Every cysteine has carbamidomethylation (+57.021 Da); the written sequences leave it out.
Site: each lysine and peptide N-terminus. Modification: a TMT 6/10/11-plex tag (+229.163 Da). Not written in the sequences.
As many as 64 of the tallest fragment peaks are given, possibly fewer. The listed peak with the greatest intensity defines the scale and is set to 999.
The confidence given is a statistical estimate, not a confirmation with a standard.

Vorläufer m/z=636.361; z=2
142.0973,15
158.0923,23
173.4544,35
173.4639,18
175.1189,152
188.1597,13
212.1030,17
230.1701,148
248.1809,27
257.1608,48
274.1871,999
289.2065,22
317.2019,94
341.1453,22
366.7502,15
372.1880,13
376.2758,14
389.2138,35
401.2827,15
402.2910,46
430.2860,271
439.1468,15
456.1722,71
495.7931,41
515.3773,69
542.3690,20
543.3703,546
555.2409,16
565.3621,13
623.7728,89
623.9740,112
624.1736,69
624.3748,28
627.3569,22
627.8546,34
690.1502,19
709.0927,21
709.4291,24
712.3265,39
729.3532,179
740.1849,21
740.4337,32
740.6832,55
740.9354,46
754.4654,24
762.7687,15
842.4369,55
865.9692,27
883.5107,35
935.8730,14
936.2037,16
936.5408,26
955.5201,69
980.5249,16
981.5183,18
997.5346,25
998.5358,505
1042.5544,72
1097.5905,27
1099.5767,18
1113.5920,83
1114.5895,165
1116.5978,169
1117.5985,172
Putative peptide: SLIPNEDVR
Estimated confidence: high
Share of listed intensity explained: 68%; Cleavages seen: 7 of 8; Taxon: Homo sapiens; Stretches of unproven order: P4-N5
Peaks accounted for: {"158.0923": "y1-NH3", "175.1189": "y1", "212.1030": "internal-PN", "230.1701": "intact tag", "257.1608": "y2-NH3", "274.1871": "y2", "289.2065": "a1", "317.2019": "b1", "341.1453": "internal-PNE", "372.1880": "y3-NH3", "389.2138": "y3", "402.2910": "a2", "430.2860": "b2", "456.1722": "internal-PNED", "515.3773": "a3", "543.3703": "b3", "555.2409": "internal-PNEDV", "627.3569": "precursor-H2O++", "712.3265": "y6-NH3", "729.3532": "y6", "754.4654": "b5", "842.4369": "y7", "883.5107": "b6", "955.5201": "y8", "980.5249": "b7-H2O", "998.5358": "b7"}

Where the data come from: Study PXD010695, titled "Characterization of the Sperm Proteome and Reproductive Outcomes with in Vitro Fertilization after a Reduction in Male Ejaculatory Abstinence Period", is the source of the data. organism=Homo sapiens. Proteolysis was carried out with trypsin. Fragmentation: HCD; instrument: Orbitrap Fusion.